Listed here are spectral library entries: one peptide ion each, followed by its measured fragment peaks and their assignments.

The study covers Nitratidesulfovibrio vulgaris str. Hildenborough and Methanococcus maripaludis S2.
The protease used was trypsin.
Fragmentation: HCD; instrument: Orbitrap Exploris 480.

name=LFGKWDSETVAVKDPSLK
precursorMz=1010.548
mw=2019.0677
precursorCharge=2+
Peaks
112.287, 5
112.342, 6
129.103, 19 "y1-18"
186.124, 29 "int(GK)"
233.165, 9 "a2"
261.161, 6 "b2"
333.194, 6 "int(FGK)"
426.273, 5 "y4-18"
444.283, 100 "y4"
446.279, 10 "b4"
541.301, 5 "y5-18"
559.312, 13 "y5"
614.348, 5 "b5-18"
632.358, 14 "b5"
687.407, 18 "y6"
747.386, 13 "b6"
786.479, 9 "y7"
851.956, 6 "y15^2+"
857.514, 18 "y8"
880.469, 18 "y16^2+"
937.498, 5 "b17^2+"
945.455, 6 "b8-18"
954.003, 7 "y17^2+"
956.589, 7 "y9"
963.457, 6 "b8"
1001.543, 11 "precursor-18^2+"
1002.042, 15 "precursor-17^2+"
1057.633, 11 "y10"
1131.534, 6
1163.577, 9 "b10"
1186.674, 5 "y11"
1187.653, 9
1234.616, 6 "b11"
1273.704, 15 "y12"
1316.651, 5 "b12-17"
1333.687, 9 "b12"
1388.734, 17 "y13"
1558.794, 4 "b14-18"
1574.812, 18 "y14"
1576.809, 29 "b14"
How sure: firm

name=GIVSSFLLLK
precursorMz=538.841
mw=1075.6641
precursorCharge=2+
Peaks
100.733, 2
120.081, 3 "F immonium"
129.102, 3 "y1-18"
130.087, 2 "y1-17"
143.118, 100 "a2"
147.113, 8 "y1"
159.113, 6 "int(VS-28)"
171.113, 45 "b2"
187.108, 9 "int(VS)"
225.160, 5
260.197, 10 "y2"
261.161, 2 "int(FL)"
270.181, 8 "b3"
304.130, 3 "int(SSF-18)"
322.141, 7 "int(SSF)"
348.193, 5 "int(SFL)"
373.282, 14 "y3"
407.228, 2
417.212, 3
435.225, 17 "int(SSFL)"
461.278, 5 "int(SFLL)"
486.366, 7 "y4"
516.282, 2
520.315, 4
530.295, 7
534.293, 4
548.309, 13
613.325, 2
629.363, 3
633.434, 9 "y5"
643.384, 2
647.377, 5
661.394, 4
720.466, 28 "y6"
771.479, 2
789.494, 4 "y7-18"
807.499, 88 "y7"
817.481, 2 "b8"
888.570, 3
906.568, 59 "y8"
How sure: firm

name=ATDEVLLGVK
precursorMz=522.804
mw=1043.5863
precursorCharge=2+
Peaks
100.076, 21
110.061, 6
120.082, 8
127.087, 12
129.103, 17 "y1-18"
130.087, 6 "y1-17"
136.076, 6
145.098, 45 "a2"
147.114, 19 "y1"
155.082, 12 "b2-18"
173.093, 35 "b2"
217.082, 14 "int(TD)"
223.108, 13
245.078, 14 "int(DE)"
260.198, 11
262.120, 17
270.110, 11 "b3-18"
288.120, 5 "b3"
303.204, 25 "y3"
344.147, 12 "int(DEV)"
346.124, 6 "int(TDE)"
416.288, 25 "y4"
417.159, 6 "b4"
457.231, 8 "int(DEVL)"
505.290, 5
513.799, 6 "precursor-18^2+"
529.373, 37 "y5"
627.339, 8
628.443, 38 "y6"
658.375, 7
659.375, 10
739.471, 7 "y7-18"
757.485, 37 "y7"
793.424, 13
818.428, 8
854.508, 5 "y8-18"
872.513, 100 "y8"
947.475, 6
973.556, 12 "y9"
983.550, 5
How sure: firm